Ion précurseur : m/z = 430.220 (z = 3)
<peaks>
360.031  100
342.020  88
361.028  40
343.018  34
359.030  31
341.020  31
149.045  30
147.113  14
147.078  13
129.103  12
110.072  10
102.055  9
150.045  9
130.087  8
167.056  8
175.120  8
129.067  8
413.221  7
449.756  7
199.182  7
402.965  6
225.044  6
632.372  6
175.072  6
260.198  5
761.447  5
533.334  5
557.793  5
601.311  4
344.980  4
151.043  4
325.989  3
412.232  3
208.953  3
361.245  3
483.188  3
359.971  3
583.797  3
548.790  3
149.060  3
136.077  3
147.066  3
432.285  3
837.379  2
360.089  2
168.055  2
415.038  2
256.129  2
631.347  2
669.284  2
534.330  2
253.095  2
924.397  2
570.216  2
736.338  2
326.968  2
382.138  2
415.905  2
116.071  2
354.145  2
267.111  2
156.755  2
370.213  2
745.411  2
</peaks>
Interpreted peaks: 147.113: y1 +K, 260.198: y2 +L, 361.245: y3 +T, 432.285: y4 +A, 533.334: y5 +T, 761.447: y7 +EV, 449.756: y8 2+ +H, 557.793: y10 2+ +TD, 601.311: y11 2+ +S, 175.072: b2 +SS, 129.103: y1-H2O, 130.087: y1-NH3, 548.790: y10-H2O 2+, 147.078: a2, 102.055: imm E, 110.072: imm H
Best match: SSTDHEVTATLK
Reliability: 90%
Modified residues: none
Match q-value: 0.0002
Source protein: Outer mitochondrial transmembrane helix translocase (MSP1, P28737)
Observed mass: 1287.638 Da

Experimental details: Taxonomy: Saccharomyces cerevisiae. Percoll-gradient purified mitochondria from YPGlyA-grown cells, guanidine lysis, acetone precipitation, tryptic digestion; Evosep One with Orbitrap Exploris 480, DDA positive mode; searches include phosphoadenosine (HKSTY) and phosphorylation variable modifications. Conditions of this sample: material: mitochondria; genotype: fmp40 deletion; method: Orbitrap Exploris 480, DDA positive mode. Peptides were generated by digestion with trypsin. The technique used to fragment the peptides was HCD.